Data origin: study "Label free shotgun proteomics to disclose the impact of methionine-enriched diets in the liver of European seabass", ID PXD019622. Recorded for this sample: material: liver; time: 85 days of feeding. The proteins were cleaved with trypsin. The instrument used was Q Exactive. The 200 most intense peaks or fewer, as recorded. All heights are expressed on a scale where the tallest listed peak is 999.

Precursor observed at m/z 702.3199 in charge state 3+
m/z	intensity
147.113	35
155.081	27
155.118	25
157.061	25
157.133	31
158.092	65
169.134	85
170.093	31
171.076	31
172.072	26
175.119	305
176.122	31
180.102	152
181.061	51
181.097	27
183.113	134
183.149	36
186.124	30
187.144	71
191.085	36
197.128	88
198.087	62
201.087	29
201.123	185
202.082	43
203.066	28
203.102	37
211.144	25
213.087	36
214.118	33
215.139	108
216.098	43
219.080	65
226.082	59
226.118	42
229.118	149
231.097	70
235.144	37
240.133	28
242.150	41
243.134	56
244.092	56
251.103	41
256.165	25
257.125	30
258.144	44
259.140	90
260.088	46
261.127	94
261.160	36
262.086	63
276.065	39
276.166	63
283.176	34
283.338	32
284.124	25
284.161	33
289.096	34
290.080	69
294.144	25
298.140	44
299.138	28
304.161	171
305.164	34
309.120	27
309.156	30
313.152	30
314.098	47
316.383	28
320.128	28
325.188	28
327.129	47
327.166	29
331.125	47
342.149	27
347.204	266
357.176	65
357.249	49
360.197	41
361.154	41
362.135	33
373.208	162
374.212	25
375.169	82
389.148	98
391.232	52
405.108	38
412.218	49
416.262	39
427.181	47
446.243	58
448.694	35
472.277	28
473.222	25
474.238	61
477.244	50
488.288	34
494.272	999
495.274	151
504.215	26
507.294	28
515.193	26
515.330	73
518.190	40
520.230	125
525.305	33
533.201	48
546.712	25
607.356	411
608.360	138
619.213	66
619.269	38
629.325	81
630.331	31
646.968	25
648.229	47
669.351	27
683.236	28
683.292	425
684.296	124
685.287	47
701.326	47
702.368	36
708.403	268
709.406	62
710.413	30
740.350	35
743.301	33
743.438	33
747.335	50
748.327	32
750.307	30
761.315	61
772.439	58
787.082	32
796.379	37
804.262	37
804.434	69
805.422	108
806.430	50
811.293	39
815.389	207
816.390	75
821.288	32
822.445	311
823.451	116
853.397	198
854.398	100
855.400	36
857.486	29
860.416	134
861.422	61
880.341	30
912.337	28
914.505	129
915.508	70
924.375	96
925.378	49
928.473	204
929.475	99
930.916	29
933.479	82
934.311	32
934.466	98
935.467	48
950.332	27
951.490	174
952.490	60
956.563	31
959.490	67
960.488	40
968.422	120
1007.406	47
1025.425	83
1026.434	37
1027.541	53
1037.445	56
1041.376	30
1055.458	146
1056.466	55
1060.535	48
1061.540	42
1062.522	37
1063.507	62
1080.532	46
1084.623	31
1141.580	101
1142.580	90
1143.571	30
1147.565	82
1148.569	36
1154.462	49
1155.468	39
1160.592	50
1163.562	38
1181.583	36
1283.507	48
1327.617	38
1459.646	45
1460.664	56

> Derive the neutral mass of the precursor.
Taking the proton mass 1.00728 off the m/z and then multiplying by 3 gives 2103.938 Da.

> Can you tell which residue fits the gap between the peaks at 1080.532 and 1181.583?
A difference of 101.051 is observed; it matches threonine (T), residue mass 101.048.

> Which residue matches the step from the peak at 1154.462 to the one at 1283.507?
Subtraction gives 129.045, which matches the residue mass of glutamate (E) (129.043).

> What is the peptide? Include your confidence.
1. LDC(cam)EKDYTEENTIFATR (confidence 0.99)

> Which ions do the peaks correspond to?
{"158.092": "y1-NH3", "175.119": "y1", "176.122": "y1 isotope", "187.144": "int(TI-CO)", "197.128": "int(TI-H2O)", "198.087": "int(NT-H2O)", "201.123": "a2", "203.102": "int(TE-CO)", "213.087": "int(TE-H2O)", "215.139": "int(TI)", "216.098": "int(NT)", "226.082": "int(EN-H2O)", "229.118": "b2", "231.097": "int(TE)", "240.133": "int(EK-H2O)", "244.092": "int(EN)", "258.144": "int(EK)", "259.140": "y2-NH3", "261.160": "int(IF)", "262.086": "int(C(cam)E-CO)", "276.065": "int(DC(cam))", "276.166": "y2", "290.080": "int(C(cam)E)", "347.204": "y3", "361.154": "a3", "389.148": "b3", "405.108": "int(DC(cam)E)", "477.244": "y4-NH3", "494.272": "y4", "495.274": "y4 isotope", "504.215": "b8-H2O++", "518.190": "b4", "533.201": "int(DC(cam)EK)", "607.356": "y5", "608.360": "y5 isotope", "708.403": "y6", "709.406": "y6 isotope", "710.413": "y6 2nd isotope", "743.301": "b6-H2O", "761.315": "b6", "804.434": "y7-H2O", "805.422": "y7-NH3", "806.430": "y7-NH3 isotope", "822.445": "y7", "823.451": "y7 isotope", "924.375": "b7", "925.378": "b7 isotope", "933.479": "y8-H2O", "934.466": "y8-NH3", "935.467": "y8-NH3 isotope", "951.490": "y8", "952.490": "y8 isotope", "1007.406": "b8-H2O", "1025.425": "b8", "1026.434": "b8 isotope", "1062.522": "y9-H2O", "1063.507": "y9-NH3", "1080.532": "y9", "1154.462": "b9", "1155.468": "b9 isotope", "1163.562": "y10-H2O", "1181.583": "y10", "1283.507": "b10", "1327.617": "y11-NH3"}

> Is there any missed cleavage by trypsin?
1, namely after K5.

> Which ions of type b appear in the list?
b2, b3, b4, b6, b7, b8, b9 and b10.

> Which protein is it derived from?
Polysaccharide biosynthesis domain containing 1 (pbdc1, A0A8P4GFD7), residues 123 to 139.

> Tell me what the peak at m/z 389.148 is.
m/z 389.148, ion b3, the first 3 residues (LDC), charge 1+.